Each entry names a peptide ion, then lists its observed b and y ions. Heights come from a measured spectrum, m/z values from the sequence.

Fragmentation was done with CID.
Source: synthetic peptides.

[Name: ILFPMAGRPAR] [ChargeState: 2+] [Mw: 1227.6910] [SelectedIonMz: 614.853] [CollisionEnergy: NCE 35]
#Ion m/z	Rel. Int.	ion
175.119	4	y1
227.175	18	b2
246.156	2	y2
314.188	4	y6^2+
343.209	23	y3
374.244	4	b3
379.708	13	y7^2+
428.235	95	y8^2+
471.297	13	b4
492.278	6	b9^2+
499.310	5	y4
501.769	100	y9^2+
556.331	12	y5
558.311	33	y10^2+
602.337	3	b5
627.369	7	y6
673.374	10	b6
730.396	4	b7
758.409	6	y7
855.462	41	y8
886.497	18	b8
983.549	3	b9
1002.530	10	y9
1054.587	19	b10
1115.614	1	y10

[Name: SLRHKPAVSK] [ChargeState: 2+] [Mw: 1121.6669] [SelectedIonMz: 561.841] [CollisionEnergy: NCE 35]
#Ion m/z	Rel. Int.	ion
201.123	3	b2
234.145	22	y2
315.203	8	y6^2+
333.213	10	y3
357.224	18	b3
360.219	4	b6^2+
395.738	14	b7^2+
404.250	9	y4
445.272	95	b8^2+
461.783	12	y8^2+
488.788	93	b9^2+
494.283	22	b4
501.303	91	y5
518.325	17	y9^2+
622.378	100	b5
629.398	18	y6
719.431	3	b6
766.457	10	y7
790.468	23	b7
889.537	59	b8
922.558	1	y8
976.569	6	b9

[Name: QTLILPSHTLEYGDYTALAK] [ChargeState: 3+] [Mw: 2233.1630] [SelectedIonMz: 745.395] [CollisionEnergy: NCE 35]
#Ion m/z	Rel. Int.	ion
218.150	1	y2
252.163	1	y5^2+
331.234	1	y3
333.695	1	y6^2+
343.198	1	b3
391.208	1	y7^2+
402.271	3	y4
456.282	1	b4
496.282	1	b9^2+
503.319	6	y5
565.772	3	y10^2+
569.366	1	b5
617.346	2	b11^2+
622.314	2	y11^2+
666.382	9	y6
666.419	9	b6
727.388	24	b13^2+
753.451	1	b7
781.409	4	y7
833.410	100	y15^2+
838.430	9	y8
866.433	3	b15^2+
889.952	81	y16^2+
890.509	18	b8
916.957	1	b16^2+
946.494	25	y17^2+
952.475	2	b17^2+
991.557	2	b9
1001.494	6	y9
1003.036	16	y18^2+
1009.017	3	b18^2+
1044.536	7	b19^2+
1053.560	1	y19^2+
1104.641	1	b10
1130.536	5	y10
1233.684	1	b11
1243.620	1	y11
1344.668	2	y12
1453.769	1	b13
1731.859	1	b15

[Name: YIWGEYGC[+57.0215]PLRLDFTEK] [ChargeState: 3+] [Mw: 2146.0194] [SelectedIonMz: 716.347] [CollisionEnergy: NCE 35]
#Ion m/z	Rel. Int.	ion
276.155	1	y2
277.155	4	b2
320.153	1	y5^2+
377.203	1	y3
454.745	1	y7^2+
463.234	2	b3
511.287	1	y8^2+
520.255	2	b4
524.271	1	y4
559.814	2	y9^2+
639.298	1	y5
639.829	2	y10^2+
649.298	3	b5
668.340	7	y11^2+
698.329	7	b11^2+
749.872	10	y12^2+
752.383	1	y6
754.871	1	b12^2+
812.361	2	b6
812.385	2	b13^2+
814.393	6	y13^2+
842.904	26	y14^2+
869.383	1	b7
908.484	1	y7
935.943	100	y15^2+
936.443	100	b15^2+
992.485	1	y16^2+
1000.964	1	b16^2+
1021.568	1	y8
1029.413	1	b8
1118.620	1	y9
1126.466	1	b9
1239.550	1	b10
1278.651	1	y10
1335.673	1	y11
1498.736	1	y12

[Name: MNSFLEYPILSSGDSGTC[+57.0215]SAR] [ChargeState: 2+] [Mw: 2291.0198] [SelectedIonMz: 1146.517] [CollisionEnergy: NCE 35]
#Ion m/z	Rel. Int.	ion
333.123	1	b3
333.188	1	y3
480.191	1	b4
493.219	1	y4
499.204	1	y10^2+
542.720	1	y11^2+
593.275	2	b5
594.266	2	y5
599.262	1	y12^2+
651.288	4	y6
704.330	5	y14^2+
722.318	4	b6
738.320	13	y7
785.862	4	y15^2+
850.383	13	y16^2+
853.347	4	y8
885.381	15	b7
906.925	2	y17^2+
910.368	14	y9
980.459	6	y18^2+
982.434	3	b8
997.400	20	y10
1023.975	7	y19^2+
1080.997	2	y20^2+
1084.432	42	y11
1095.518	11	b9
1197.516	22	y12
1208.602	13	b10
1295.634	9	b11
1310.600	4	y13
1382.666	2	b12
1407.653	100	y14
1439.688	3	b13
1554.714	4	b14
1570.717	37	y15
1641.746	1	b15
1698.768	1	b16
1699.759	10	y16
1799.816	1	b17
1812.843	3	y17
1959.846	1	b18
1959.912	1	y18

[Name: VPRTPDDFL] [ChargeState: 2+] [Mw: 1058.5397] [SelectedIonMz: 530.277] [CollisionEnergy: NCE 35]
#Ion m/z	Rel. Int.	ion
197.128	2	b2
276.169	1	b5^2+
279.170	31	y2
333.682	1	b6^2+
353.230	7	b3
391.196	23	b7^2+
394.197	2	y3
432.217	1	y7^2+
454.277	11	b4
464.730	100	b8^2+
480.743	68	y8^2+
551.330	1	b5
606.277	10	y5
666.357	15	b6
707.325	8	y6
781.384	58	b7
863.426	9	y7
928.452	48	b8
960.479	12	y8

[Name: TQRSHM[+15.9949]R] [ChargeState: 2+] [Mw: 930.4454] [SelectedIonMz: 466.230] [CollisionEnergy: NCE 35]
#Ion m/z	Rel. Int.	ion
175.119	100	y1
230.114	21	b2
237.127	6	b4^2+
305.656	10	b5^2+
322.154	12	y2
351.677	44	y5^2+
386.215	62	b3
459.213	64	y3
473.247	16	b4
546.245	63	y4
610.306	33	b5
702.346	11	y5
757.341	92	b6

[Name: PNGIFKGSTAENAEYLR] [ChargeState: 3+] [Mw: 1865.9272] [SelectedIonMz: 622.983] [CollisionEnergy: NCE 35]
#Ion m/z	Rel. Int.	ion
175.119	1	y1
212.103	11	b2
226.137	4	y3^2+
269.124	6	b3
288.203	10	y2
326.177	2	y5^2+
329.190	1	b6^2+
382.208	6	b4
383.198	5	y6^2+
401.216	1	b8^2+
447.719	2	y7^2+
451.266	24	y3
483.238	1	y8^2+
487.259	7	b10^2+
529.277	15	b5
533.762	9	y9^2+
551.780	12	b11^2+
577.278	15	y10^2+
580.309	49	y4
605.789	13	y11^2+
608.801	16	b12^2+
644.320	7	b13^2+
651.346	27	y5
657.372	4	b6
708.841	5	b14^2+
714.393	3	b7
743.370	53	y13^2+
765.389	41	y6
799.912	26	y14^2+
801.425	2	b8
828.423	100	y15^2+
846.915	4	b16^2+
885.444	57	y16^2+
894.432	20	y7
902.473	3	b9
965.469	6	y8
973.510	5	b10
1066.516	1	y9
1102.553	6	b11
1210.570	6	y11
1216.596	1	b12
1287.633	1	b13
1338.665	1	y12
1485.733	1	y13

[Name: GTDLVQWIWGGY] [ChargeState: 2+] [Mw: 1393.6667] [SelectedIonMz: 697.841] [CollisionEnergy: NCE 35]
#Ion m/z	Rel. Int.	ion
239.103	2	y2
274.103	3	b3
296.124	4	y3
387.187	7	b4
482.203	70	y4
486.256	51	b5
595.287	26	y5
614.314	90	b6
781.367	100	y6
800.394	38	b7
909.425	62	y7
913.478	64	b8
1008.494	9	y8
1099.557	26	b9
1213.600	10	b11

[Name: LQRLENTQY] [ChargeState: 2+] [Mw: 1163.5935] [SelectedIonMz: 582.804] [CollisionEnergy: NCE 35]
#Ion m/z	Rel. Int.	ion
182.081	3	y1
242.150	4	b2
310.140	8	y2
377.714	1	b6^2+
398.251	14	b3
411.187	11	y3
428.238	14	b7^2+
462.233	2	y7^2+
492.267	100	b8^2+
511.335	9	b4
525.230	10	y4
526.262	3	y8^2+
640.378	24	b5
654.273	4	y5
754.421	25	b6
767.357	10	y6
855.468	24	b7
923.458	10	y7
983.527	15	b8
1051.517	1	y8